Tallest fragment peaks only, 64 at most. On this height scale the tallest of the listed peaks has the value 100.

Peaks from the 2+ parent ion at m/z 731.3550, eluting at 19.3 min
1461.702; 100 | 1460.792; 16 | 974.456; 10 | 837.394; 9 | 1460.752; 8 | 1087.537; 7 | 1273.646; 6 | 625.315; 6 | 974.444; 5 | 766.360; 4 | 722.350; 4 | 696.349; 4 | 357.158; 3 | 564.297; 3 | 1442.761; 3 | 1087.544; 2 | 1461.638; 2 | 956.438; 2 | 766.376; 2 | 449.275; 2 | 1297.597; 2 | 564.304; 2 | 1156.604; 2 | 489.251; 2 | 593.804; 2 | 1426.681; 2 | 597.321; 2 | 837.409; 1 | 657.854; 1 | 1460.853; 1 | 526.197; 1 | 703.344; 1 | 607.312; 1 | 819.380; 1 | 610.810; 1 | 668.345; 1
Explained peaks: 449.275 = y4, 564.297 = y5, 766.360 = y7, 837.394 = y8, 974.456 = y9, 1087.537 = y10, 593.804 = y11++, 1273.646 = y12, 625.315 = b6, 696.349 = b7, 819.380 = y8-H2O, 956.438 = y9-H2O, 357.158 = b4-H2O, 607.312 = b6-H2O, 1297.597 = b13-H2O, 597.321 = a6, 722.350 = precursor-H2O++, 1461.702 = precursor
Potential peptides:
1) GMSVLHASDDKSSK: firm, 99%
PTMs: none
Theoretical neutral mass: 1460.6929 Da
Matched intensity: 76%
Source protein: T9SS C-terminal target domain-containing protein (D1632_15385, A0A3M7L8L5)
Location: 332-345
Precursor neutral mass: 1460.695 Da
Order not fixed by the main ion series: G1-M2, S8-D9, K11-K14

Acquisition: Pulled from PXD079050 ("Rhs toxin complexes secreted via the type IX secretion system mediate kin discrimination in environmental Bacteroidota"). Sampled organism(s): Chryseobacterium nematophagum. Experimental condition: material: culture supernatant (secreted proteins); time: overnight culture; extract: TCA precipitation. Proteins were proteolysed with trypsin. The peptides were measured on timsTOF HT.